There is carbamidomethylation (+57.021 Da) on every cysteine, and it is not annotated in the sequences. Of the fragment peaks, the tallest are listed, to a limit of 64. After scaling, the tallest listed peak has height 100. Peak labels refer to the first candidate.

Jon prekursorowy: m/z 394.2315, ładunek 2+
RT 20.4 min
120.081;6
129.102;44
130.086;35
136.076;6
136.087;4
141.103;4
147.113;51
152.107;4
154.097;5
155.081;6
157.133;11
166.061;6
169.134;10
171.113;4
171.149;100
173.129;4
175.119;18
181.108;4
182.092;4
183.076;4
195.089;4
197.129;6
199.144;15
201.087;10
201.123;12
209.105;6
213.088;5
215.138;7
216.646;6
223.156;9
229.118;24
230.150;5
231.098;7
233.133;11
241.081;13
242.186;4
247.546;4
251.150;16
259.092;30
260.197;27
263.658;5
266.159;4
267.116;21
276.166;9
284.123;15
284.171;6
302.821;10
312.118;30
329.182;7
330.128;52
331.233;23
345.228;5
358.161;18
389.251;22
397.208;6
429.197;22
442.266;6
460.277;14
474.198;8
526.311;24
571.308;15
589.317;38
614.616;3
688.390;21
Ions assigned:
147.113 → y1
260.197 → y2
331.233 → y3
460.277 → y4
589.317 → y5
688.390 → y6
199.144 → b2
129.102 → y1-H2O
130.086 → y1-NH3
242.186 → y2-H2O
442.266 → y4-H2O
571.308 → y5-H2O
171.149 → a2
312.118 → int. EEA-H2O
330.128 → int. EEA
358.161 → int. VEE
429.197 → int. VEEA
Suggested sequence: VVEEAIK
How sure: 99%
Also possible: -
PTMs: none
Molecular formula: C35H62N8O12
Theoretical neutral mass: 786.4487 Da
Error: -0.3 ppm
Intensity explained: 55%
From protein: Pyruvate dehydrogenase E1 component (aceE, B4F0Y8)
Measured neutral mass: 786.448 Da

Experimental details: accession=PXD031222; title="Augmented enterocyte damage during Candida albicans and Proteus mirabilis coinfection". Organisms in this study: Candida albicans and Proteus mirabilis HI4320. The sample: strain: HI4320; medium: KBM cell culture medium; treatment: none (unconditioned medium); time: 5 h. Digestion: trypsin. Instrument of acquisition: Q Exactive HF.